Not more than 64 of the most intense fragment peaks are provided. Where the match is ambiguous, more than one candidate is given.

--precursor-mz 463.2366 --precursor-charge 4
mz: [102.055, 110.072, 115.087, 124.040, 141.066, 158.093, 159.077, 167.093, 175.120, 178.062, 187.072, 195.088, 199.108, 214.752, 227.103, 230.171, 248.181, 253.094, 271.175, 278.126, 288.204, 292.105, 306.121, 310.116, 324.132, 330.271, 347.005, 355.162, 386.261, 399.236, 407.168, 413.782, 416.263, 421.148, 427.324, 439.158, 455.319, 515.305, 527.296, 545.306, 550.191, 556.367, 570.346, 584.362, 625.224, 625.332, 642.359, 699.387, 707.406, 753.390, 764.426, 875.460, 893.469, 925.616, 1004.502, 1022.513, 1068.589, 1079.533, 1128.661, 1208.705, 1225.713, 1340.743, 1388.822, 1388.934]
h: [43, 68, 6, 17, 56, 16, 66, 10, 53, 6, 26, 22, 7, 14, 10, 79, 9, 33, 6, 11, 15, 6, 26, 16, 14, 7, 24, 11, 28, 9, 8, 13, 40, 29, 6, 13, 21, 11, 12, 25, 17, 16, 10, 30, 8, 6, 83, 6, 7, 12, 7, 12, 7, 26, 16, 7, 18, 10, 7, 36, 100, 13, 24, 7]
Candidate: GEEGHDPK(tmt)EPEQLR
Est. probability: 99%
PTMs: a TMT 6/10/11-plex tag on K8 | Elemental formula: C75[13C]4H125N22[15N]O28 | Theoretical neutral mass: 1848.9169 Da | Precursor error: +0.2 ppm | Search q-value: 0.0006 | Protein: Heterogeneous nuclear ribonucleoprotein A3 (HNRNPA3, P51991) | Protein positions: 22-35 | Organism: Homo sapiens | Neutral mass: 1848.917 Da
Explained peaks:
m/z 102.055: imm(E)
m/z 110.072: imm(H)
m/z 158.093: y1-NH3
m/z 159.077: a2
m/z 167.093: GH-CO internal
m/z 175.120: y1
m/z 187.072: b2
m/z 195.088: GH internal
m/z 199.108: EP-CO internal
m/z 227.103: EP internal
m/z 230.171: tag ion
m/z 253.094: HD internal
m/z 271.175: y2-NH3
m/z 288.204: y2
m/z 306.121: EGH-H2O internal
m/z 310.116: GHD internal
m/z 324.132: EGH internal
m/z 355.162: PEQ internal
m/z 399.236: y3-NH3
m/z 407.168: GHDP internal
m/z 416.263: y3
m/z 427.324: PK(tmt)-CO internal
m/z 439.158: EGHD internal
m/z 455.319: PK(tmt) internal
m/z 527.296: y4-H2O
m/z 545.306: y4
m/z 570.346: DPK(tmt) internal
m/z 584.362: PK(tmt)E internal
m/z 625.224: b6
m/z 625.332: y5-NH3
m/z 642.359: y5
m/z 699.387: DPK(tmt)E internal
m/z 707.406: HDPK(tmt) internal
m/z 753.390: y6-H2O
m/z 1079.533: b8
m/z 1128.661: y7
m/z 1225.713: y8
m/z 1340.743: y9

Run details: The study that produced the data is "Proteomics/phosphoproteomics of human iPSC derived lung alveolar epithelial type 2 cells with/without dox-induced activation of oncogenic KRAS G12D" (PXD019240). The sample derives from Homo sapiens. Sample conditions: strain: iPSC line with NKX2-1 GFP and SFTPC tdTomato reporters; material: iPSC-derived alveolar epithelial type 2 cells; genotype: doxycycline-inducible KRAS G12D in AAVS1; extract: whole proteome; tmt mix: doxycycline vs vehicle. Digestion was done with trypsin. The measurements were made on Q Exactive HF-X. The peak lists were processed by MaxQuant, which moves fragments of known charge to their 1+ m/z.